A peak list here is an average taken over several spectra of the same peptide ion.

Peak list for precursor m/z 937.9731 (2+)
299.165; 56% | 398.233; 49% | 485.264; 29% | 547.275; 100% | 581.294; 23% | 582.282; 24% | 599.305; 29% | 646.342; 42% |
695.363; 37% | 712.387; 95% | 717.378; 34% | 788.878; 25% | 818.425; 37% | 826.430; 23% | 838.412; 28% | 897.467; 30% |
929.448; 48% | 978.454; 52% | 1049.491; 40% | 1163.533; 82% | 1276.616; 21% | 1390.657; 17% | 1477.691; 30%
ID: AQVVSNINAC[Carbamidomethyl]TAVGDTVR (99%)
Mods: carbamidomethylation on C10 | Chemical formula: C76H131N25O28S | Matched intensity: 97% | Bond coverage: 12 of 17 | Residues whose order the peaks leave open: A1-Q2, G14-R18
Interpreted peaks:
b3	299.165
b4	398.233
b5	485.264
y5	547.275
b6-18	581.294
b6	599.305
y6	646.342
b7-17	695.363
b7	712.387
y7	717.378
y15^2	788.878
y8	818.425
b8	826.430
y16^2	838.412
b9	897.467
precursor-17^2	929.448
y9	978.454
y10	1049.491
y11	1163.533
y12	1276.616
y13	1390.657
y14	1477.691

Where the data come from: The analysed material came from Zea mays. For these spectra the fragmentation method was CID.